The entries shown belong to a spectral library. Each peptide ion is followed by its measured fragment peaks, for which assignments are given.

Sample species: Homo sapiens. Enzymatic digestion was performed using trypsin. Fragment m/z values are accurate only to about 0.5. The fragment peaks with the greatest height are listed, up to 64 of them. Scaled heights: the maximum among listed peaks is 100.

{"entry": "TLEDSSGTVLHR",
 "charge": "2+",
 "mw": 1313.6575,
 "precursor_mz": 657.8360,
 "ions": [[187.16, 8, "a2"], [215.03, 13, "b2"], [216.03, 4], [312.08, 28, "y2"], [326.21, 5, "b3-18"], [341.76, 5, "y6^2+"], [344.21, 6, "b3"], [388.44, 3], [398.31, 4], [425.25, 36, "y3"], [426.28, 9, "y3 iso1"], [428.96, 9, "y8^2+"], [459.17, 10, "b4"], [460.31, 4, "b4 iso1"], [486.35, 18, "y9^2+"], [511.18, 5], [524.15, 26], [529.43, 7], [532.84, 14], [541.83, 68], [546.28, 6, "b5"], [550.87, 100, "y10^2+"], [607.31, 17, "y5-18 or y11^2+"], [613.36, 32], [625.31, 19, "y5"], [630.64, 13], [639.57, 43], [640.38, 40], [648.70, 73, "precursor-18^2+"], [649.41, 32], [682.41, 44, "y6"], [683.45, 16, "y6 iso1"], [707.37, 4], [751.53, 4, "y7-18"], [769.43, 51, "y7"], [770.49, 16, "y7 iso1"], [771.51, 5], [773.36, 8, "b8-18"], [838.54, 5, "y8-18"], [839.56, 4], [854.28, 11], [856.55, 61, "y8"], [857.53, 20, "y8 iso1"], [859.64, 4], [872.44, 10, "b9-18"], [890.45, 5, "b9"], [891.53, 4], [908.41, 3], [953.57, 5, "y9-18"], [969.47, 4], [971.50, 55, "y9"], [972.47, 24, "y9 iso1"], [973.33, 4], [984.85, 4], [985.63, 5], [1003.42, 7, "b10"], [1082.50, 10, "y10-18"], [1083.63, 4, "y10-18 iso1"], [1100.48, 47, "y10"], [1101.47, 27, "y10 iso1"], [1102.53, 5], [1112.51, 4, "a11"], [1140.56, 15, "b11"], [1141.50, 7, "b11 iso1"]]}
Assignment confidence: near certain

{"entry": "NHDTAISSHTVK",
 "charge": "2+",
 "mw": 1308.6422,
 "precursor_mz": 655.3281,
 "ions": [[190.39, 1], [227.01, 2], [235.06, 7, "b2-17"], [246.00, 1], [252.20, 10, "b2"], [266.80, 2], [305.31, 1], [347.39, 5, "y3"], [349.02, 6], [350.19, 1], [367.16, 5, "b3"], [377.14, 1], [395.08, 1], [396.32, 1], [436.19, 2], [451.22, 4, "b4-17"], [456.45, 2], [466.55, 3], [468.34, 7, "b4"], [474.10, 3], [484.41, 3, "y4"], [511.00, 3], [522.46, 5, "b5-17"], [524.04, 6], [533.35, 7], [539.20, 5, "b5"], [573.52, 17, "b11-18^2+"], [582.34, 10, "b11^2+"], [598.53, 17, "y11^2+"], [628.78, 19], [629.44, 9], [630.04, 14], [637.94, 100], [646.75, 69, "precursor-18^2+"], [647.49, 15], [688.47, 5], [721.88, 2], [739.31, 2, "b7"], [771.76, 10, "y7"], [774.48, 4], [784.34, 1], [807.70, 2], [809.34, 3, "b8-17"], [826.58, 2, "b8"], [827.43, 1, "b8 iso1"], [842.57, 8, "y8"], [843.47, 4, "y8 iso1"], [886.11, 1], [894.49, 1], [903.59, 2], [916.65, 1], [925.74, 1], [943.63, 8, "y9"], [944.38, 4], [945.38, 1], [981.05, 1], [1005.75, 1], [1040.56, 5, "y10-18"], [1041.47, 2, "y10-18 iso1"], [1043.26, 4], [1058.64, 27, "y10"], [1059.64, 5, "y10 iso1"], [1064.54, 1], [1147.74, 2]]}
Assignment confidence: near certain